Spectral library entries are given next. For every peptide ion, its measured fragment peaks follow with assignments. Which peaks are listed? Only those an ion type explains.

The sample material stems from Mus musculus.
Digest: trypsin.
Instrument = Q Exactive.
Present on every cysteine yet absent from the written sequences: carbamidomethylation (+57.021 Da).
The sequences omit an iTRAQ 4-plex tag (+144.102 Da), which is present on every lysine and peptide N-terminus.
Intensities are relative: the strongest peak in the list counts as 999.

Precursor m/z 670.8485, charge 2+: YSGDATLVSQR
101.071 21 Q immonium
112.087 40 R-NH3 immonium
136.075 57 Y immonium
145.108 522 tag ion
158.092 58 y1-NH3
175.119 487 y1
187.108 27 internal-VS
215.139 21 internal-TL
216.098 128 internal-SQ
268.165 64 internal-ATL-H2O
280.177 115 a1
286.150 88 y2-NH3
286.176 26 internal-ATL
288.119 20 internal-DAT
303.177 82 y2
308.172 236 b1
314.206 26 internal-TLV
367.208 31 a2
373.183 147 y3-NH3
390.209 164 y3
395.204 32 b2
452.225 58 b3
472.252 29 y4-NH3
489.279 117 y4
567.253 416 b4
602.361 145 y5
638.289 186 b5
661.846 83 precursor-H2O++
703.408 131 y6
721.328 200 b6-H2O
739.338 254 b6
756.432 44 y7-H2O
774.446 985 y7
824.428 41 a7
834.416 110 b7-H2O
852.422 158 b7
871.470 41 y8-H2O
872.448 34 y8-NH3
889.476 96 y8
946.495 270 y9
951.490 45 b8
1015.519 84 y10-H2O
1033.526 999 y10
P(correct): 0.99

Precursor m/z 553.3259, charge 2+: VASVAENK
145.108 961 tag ion
159.113 38 internal-SV-CO
171.113 32 internal-VA
187.108 34 internal-SV
201.087 41 internal-AE
216.182 183 a1
240.134 96 internal-ASV-H2O
244.093 28 internal-EN
244.177 216 b1
258.145 75 internal-ASV
287.219 28 a2
291.215 999 y1
315.129 32 internal-AEN
315.215 98 b2
329.182 41 internal-ASVA
374.252 75 a3
384.237 336 b3-H2O
388.231 157 y2-NH3
402.247 293 b3
405.258 565 y2
473.321 56 a4
483.305 185 b4-H2O
501.315 86 b4
516.291 142 y3-H2O
517.270 39 y3-NH3
534.301 240 y3
544.324 29 precursor-H2O++
544.818 37 precursor-NH3++
572.353 81 b5
588.310 41 y4-NH3
605.338 469 y4
701.397 50 b6
704.408 136 y5
773.430 41 y6-H2O
774.414 31 y6-NH3
791.439 187 y6
815.441 29 b7
844.465 45 y7-H2O
845.451 63 y7-NH3
862.476 315 y7
P(correct): 0.99

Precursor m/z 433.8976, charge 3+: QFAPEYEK
101.071 17 Q immonium
102.055 33 E immonium
120.081 140 F immonium
136.076 566 Y immonium
145.108 300 tag ion
199.108 76 internal-PE-CO
201.627 21 y2-H2O++
227.103 74 internal-PE
245.173 46 a1
273.168 285 b1
291.215 999 y1
392.240 37 a2
402.247 257 y2-H2O
420.235 249 b2
420.258 205 y2
463.279 93 a3
474.245 18 b3-NH3
491.274 563 b3
583.321 212 y3
689.376 18 a5
694.354 110 y4-H2O
712.363 38 y4
717.369 58 b5
P(correct): 0.99

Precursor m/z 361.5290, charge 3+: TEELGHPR
102.055 66 E immonium
110.071 999 H immonium
112.087 46 R-NH3 immonium
145.109 545 tag ion
158.092 132 y1-NH3
175.119 584 y1
205.119 36 y3++
218.162 97 a1
246.157 135 b1
254.161 38 y2-H2O
255.145 209 y2-NH3
272.172 535 y2
347.205 49 a2
375.200 201 b2
409.230 51 y3
466.252 194 y4
476.247 89 a3
504.243 287 b3
P(correct): 0.99